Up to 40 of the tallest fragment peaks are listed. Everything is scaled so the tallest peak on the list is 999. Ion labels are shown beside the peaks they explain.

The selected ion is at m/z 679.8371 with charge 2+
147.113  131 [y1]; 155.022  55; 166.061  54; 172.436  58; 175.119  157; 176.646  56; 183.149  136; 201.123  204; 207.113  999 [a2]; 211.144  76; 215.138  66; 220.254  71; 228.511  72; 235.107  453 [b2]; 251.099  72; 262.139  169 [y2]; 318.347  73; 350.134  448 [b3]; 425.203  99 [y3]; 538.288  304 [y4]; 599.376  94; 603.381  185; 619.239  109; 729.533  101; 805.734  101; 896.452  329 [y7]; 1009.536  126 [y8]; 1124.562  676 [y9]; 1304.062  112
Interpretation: YADLMNILYDK, high
Theoretical neutral mass: 1357.6588 Da
Bonds covered: 7 of 10
Protein match: GTP-binding protein 4 (Gtpbp4, Q99ME9)
Residues: 79-89
Observed mass: 1357.660 Da
Specificity: one end was not made by the enzyme
Order not fixed by the main ion series: Y1-A2, M5-I7

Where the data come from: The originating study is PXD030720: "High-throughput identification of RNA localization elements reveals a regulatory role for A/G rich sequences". Sample source (organism): Mus musculus. Recorded for this sample: material: RNA pull-down eluate from differentiated neuronal cell lysate; extract: desthiobiotinylated RNA affinity purification. Cleavage enzyme: trypsin. What were the spectra measured on? Q Exactive HF. These are deconvoluted peaks, so an ion of higher charge, the precursor included, can appear at its 1+ m/z.